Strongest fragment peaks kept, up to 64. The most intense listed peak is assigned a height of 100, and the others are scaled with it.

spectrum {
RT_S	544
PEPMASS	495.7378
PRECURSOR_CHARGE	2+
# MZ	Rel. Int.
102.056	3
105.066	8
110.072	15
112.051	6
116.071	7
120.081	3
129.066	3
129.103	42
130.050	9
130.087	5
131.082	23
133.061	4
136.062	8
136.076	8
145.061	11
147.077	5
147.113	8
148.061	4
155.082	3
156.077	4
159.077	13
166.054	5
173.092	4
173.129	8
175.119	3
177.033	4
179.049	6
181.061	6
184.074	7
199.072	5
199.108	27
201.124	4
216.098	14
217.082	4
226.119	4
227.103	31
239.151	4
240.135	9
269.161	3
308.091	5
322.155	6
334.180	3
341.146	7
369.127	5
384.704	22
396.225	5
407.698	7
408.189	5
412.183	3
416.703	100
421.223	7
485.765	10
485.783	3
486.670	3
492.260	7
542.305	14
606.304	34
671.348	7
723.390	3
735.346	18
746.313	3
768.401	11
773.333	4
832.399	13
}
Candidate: SAPENAVRM[Oxidation]
Probability: 99%
Formula: C39H67N13O15S
Precursor error: +1.0 ppm
Intensity explained: 47%
Bonds covered: 7 of 8
Order not fixed by the main ion series: S1-A2
Annotation:
102.056 → imm. E
131.082 → a2
159.077 → b2
166.054 → y1
322.155 → y2
341.146 → PEN internal
384.704 → y7-CH4SO²⁺
407.698 → y7-H2O²⁺
408.189 → y7-NH3²⁺
412.183 → APEN internal
416.703 → y7²⁺
421.223 → y3
492.260 → y4
542.305 → y5-CH4SO
606.304 → y5
671.348 → y6-CH4SO
735.346 → y6
768.401 → y7-CH4SO
832.399 → y7

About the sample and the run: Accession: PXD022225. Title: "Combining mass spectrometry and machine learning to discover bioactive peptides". Taxonomy: Mus musculus. No protease was added before measurement. Fragmentation by HCD.